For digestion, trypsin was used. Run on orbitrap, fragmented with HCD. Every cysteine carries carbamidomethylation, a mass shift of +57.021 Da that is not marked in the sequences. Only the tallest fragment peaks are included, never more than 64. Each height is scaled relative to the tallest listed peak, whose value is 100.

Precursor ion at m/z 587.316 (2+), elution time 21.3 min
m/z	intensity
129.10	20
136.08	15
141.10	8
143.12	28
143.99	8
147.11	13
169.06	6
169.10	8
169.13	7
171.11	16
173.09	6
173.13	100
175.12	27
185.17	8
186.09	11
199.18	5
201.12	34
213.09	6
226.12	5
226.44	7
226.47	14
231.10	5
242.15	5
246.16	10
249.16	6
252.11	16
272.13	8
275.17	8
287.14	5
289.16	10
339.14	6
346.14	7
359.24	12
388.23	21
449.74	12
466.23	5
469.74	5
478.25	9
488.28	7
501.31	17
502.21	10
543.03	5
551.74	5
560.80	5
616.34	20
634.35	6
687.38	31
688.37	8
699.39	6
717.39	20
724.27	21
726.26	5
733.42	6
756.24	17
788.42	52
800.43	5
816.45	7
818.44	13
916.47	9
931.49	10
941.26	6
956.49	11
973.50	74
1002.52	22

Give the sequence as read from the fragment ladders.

The precursor m/z of 587.316 at charge 2+ translates to a neutral mass of 1172.617 Da.

y series, C-terminal end first, starting from the mass of water plus a proton (19.018):
y1 175.12: +156.10 = R
y2 246.16: +71.04 = A
y3 359.24: +113.08 = L/I
y4 488.28: +129.04 = E
y5 616.34: +128.06 = Q
y6 687.38: +71.04 = A
y7 788.42: +101.04 = T
y8 916.47: +128.05 = Q
y9 973.50: +57.03 = G
Taking the last y ion from MH+ leaves 200.12 = maybe L/I + S, or T + V; order not shown

From these steps alone: <gap 200.12>GQTAQELAR. Read L as L or I.

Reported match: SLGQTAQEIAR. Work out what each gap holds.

- SL: calculated 200.116, observed 200.12
Its calculated mass is 1172.615 Da, and the precursor gives 1172.617.

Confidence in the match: very high
Interpreted peaks:
ion	m/z
a2+	173.13
y9+	973.50
y7+	788.42
b2+	201.12
y6+	687.38
LG-CO internal	143.12
y1+	175.12
y5+	616.34
LG internal	171.11
y8-H2O++	449.74
y3+	359.24
y9-NH3+	956.49
GQ internal	186.09
y2+	246.16
y8+	916.47
y9-H2O++	478.25
y4+	488.28
TA internal	173.09
GQT internal	287.14